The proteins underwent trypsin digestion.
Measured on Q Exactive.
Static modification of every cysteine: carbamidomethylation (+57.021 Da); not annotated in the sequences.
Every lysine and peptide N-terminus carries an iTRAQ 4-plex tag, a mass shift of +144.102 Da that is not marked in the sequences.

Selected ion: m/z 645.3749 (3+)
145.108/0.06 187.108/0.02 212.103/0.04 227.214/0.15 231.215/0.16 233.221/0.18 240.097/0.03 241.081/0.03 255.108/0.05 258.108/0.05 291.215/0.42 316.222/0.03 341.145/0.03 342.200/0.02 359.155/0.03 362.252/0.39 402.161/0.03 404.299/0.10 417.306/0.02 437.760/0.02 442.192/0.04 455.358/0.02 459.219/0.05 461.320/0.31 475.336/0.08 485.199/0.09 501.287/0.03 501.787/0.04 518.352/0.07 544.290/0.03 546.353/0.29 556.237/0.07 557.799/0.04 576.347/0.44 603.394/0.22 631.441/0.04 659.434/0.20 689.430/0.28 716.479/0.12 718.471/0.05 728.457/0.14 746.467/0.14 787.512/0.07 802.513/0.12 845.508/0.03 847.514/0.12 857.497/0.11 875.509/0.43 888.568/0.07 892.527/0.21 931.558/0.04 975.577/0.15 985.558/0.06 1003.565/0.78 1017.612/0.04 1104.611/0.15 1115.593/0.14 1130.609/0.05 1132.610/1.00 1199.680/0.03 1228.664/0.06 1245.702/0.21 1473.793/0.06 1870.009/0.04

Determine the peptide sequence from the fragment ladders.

The precursor ion (m/z 645.3749, charge 3+) has a neutral mass of 1933.103 Da.

From a start of water plus a proton (19.018), the y ions read from the C-terminal end:
y1 291.215: +272.197 = K(+144.10)
y2 362.252: +71.037 = A
y3 461.320: +99.068 = V
y4 576.347: +115.027 = D
y5 689.430: +113.083 = L/I
y6 802.513: +113.083 = L/I
y7 931.558: +129.045 = E
Interval from the last y ion to the full peptide (MH+): 1002.55 = a gap (residues unknown)

Reading the b ions from the N-terminus, with a proton (1.007) as the start:
b1 417.306: +416.299 = K(+144.10) with the terminal +144.10
b2 546.353: +129.047 = E
b3 659.434: +113.081 = L/I
b4 746.467: +87.033 = S
b5 875.509: +129.042 = E
b6 1003.565: +128.056 = Q
b7 1132.610: +129.045 = E
b8 1245.702: +113.092 = L/I
b10 1473.793: +228.091 = a gap, perhaps M + P, or N + N
Last b ion to whole peptide (MH+, less water): 442.31 = a gap (residues unknown)

Match = KEISEQELLDVAK, mass (calc.) = 1933.110 Da. Telling L from I takes more than these masses.

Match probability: 99%
Peak assignments: y1 at 291.215, y2 at 362.252, y3 at 461.320, y4 at 576.347, y5 at 689.430, y6 at 802.513, y7 at 931.558, b1 at 417.306, b2 at 546.353, b3 at 659.434, b4 at 746.467, b5 at 875.509, b6 at 1003.565, b7 at 1132.610, b8 at 1245.702, b10 at 1473.793, b4-H2O at 728.457, b5-H2O at 857.497, b6-H2O at 985.558, b7-NH3 at 1115.593, b7-H2O^2+ at 557.799, b8-NH3 at 1228.664, a2 at 518.352, a3 at 631.441, a4 at 718.471, a5 at 847.514, a6 at 975.577, a7 at 1104.611, internal-EQ-H2O at 240.097, internal-EQ at 258.108, internal-LLD at 342.200, intact tag at 145.108